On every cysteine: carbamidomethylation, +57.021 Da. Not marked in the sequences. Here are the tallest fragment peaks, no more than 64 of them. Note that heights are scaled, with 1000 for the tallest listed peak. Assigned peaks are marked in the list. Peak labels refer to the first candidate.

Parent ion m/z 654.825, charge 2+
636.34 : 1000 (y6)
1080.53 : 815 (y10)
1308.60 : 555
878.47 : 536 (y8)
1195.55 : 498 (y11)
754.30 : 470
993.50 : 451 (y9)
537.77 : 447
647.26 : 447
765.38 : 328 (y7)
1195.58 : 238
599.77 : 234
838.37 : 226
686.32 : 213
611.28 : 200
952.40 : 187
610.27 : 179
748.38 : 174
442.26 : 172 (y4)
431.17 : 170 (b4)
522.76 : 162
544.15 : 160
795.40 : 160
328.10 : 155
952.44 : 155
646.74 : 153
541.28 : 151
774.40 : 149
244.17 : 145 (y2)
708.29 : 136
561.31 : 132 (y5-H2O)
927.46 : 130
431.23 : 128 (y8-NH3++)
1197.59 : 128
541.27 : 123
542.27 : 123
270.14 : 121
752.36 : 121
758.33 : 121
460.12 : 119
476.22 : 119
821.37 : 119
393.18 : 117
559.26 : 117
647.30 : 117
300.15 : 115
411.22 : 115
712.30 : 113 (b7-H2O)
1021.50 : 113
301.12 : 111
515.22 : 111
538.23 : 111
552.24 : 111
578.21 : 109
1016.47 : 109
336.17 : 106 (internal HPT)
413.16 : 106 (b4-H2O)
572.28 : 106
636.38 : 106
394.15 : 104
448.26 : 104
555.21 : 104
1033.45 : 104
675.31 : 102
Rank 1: IDSDLEGHPTPK (0.50) / LDSDLEGHPTPK (0.50)
I/L variants: identical fragment masses.
Observed mass: 1307.635 Da

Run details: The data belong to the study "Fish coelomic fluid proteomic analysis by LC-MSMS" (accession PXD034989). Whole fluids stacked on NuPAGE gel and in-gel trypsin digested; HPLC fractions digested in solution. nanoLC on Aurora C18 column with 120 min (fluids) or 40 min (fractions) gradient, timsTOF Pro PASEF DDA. The digest was prepared with trypsin. Measurements were performed with timsTOF Pro as the instrument.